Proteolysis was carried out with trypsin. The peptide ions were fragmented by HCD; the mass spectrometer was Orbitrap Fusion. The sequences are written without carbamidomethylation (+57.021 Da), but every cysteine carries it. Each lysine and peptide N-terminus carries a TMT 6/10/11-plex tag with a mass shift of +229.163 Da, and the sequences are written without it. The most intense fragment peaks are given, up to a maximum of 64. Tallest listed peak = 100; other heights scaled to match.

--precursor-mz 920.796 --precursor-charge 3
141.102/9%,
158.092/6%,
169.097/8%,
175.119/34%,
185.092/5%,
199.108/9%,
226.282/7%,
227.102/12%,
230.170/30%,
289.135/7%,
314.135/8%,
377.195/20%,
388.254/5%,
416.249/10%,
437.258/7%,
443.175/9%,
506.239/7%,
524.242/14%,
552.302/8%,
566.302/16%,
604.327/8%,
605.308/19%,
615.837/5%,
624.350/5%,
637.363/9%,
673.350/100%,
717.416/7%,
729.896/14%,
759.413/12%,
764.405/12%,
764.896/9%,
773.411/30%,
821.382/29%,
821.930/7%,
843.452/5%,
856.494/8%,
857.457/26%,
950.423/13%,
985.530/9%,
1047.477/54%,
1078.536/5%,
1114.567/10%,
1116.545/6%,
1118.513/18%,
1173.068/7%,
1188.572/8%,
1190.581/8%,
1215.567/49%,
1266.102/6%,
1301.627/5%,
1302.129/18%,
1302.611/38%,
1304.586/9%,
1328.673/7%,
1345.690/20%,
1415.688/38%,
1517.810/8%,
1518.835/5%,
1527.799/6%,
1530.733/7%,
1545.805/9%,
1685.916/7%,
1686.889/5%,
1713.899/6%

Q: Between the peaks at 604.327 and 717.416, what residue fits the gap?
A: With a residue mass of 113.084, leucine or isoleucine (L/I) matches the gap of 113.089.

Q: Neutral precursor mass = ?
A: 2759.366 Da; that is (m/z − 1.00728) times 3.

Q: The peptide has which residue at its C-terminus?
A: Arginine (R).

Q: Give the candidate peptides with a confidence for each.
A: WSTLREEVDLSPAPESEVEAMR, 99%

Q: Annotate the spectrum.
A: 141.102 internal PA-28, 158.092 y1-17, 169.097 internal PA, 175.119 y1, 185.092 internal SP, 199.108 internal PE-28, 227.102 internal PE, 230.170 whole tag, 289.135 y2-17, 314.135 internal PES, 377.195 y3, 388.254 a1, 416.249 b1, 437.258 b5^2+, 443.175 internal PESE, 506.239 y4, 524.242 y9^2+, 566.302 b7^2+, 604.327 b3, 605.308 y5, 615.837 b8^2+, 673.350 b9^2+, 717.416 b4, 729.896 b10^2+, 764.405 b11-18^2+, 764.896 b11-17^2+, 773.411 b11^2+, 821.382 y7, 821.930 b12^2+, 856.494 b5-17, 857.457 b13^2+, 950.423 y8, 985.530 b6-17, 1047.477 y9, 1078.536 b17^2+, 1114.567 b7-17, 1118.513 y10, 1173.068 y21^2+, 1215.567 y11, 1328.673 b9-17, 1345.690 b9, 1415.688 y13, 1517.810 a11, 1527.799 b11-18, 1545.805 b11, 1713.899 b13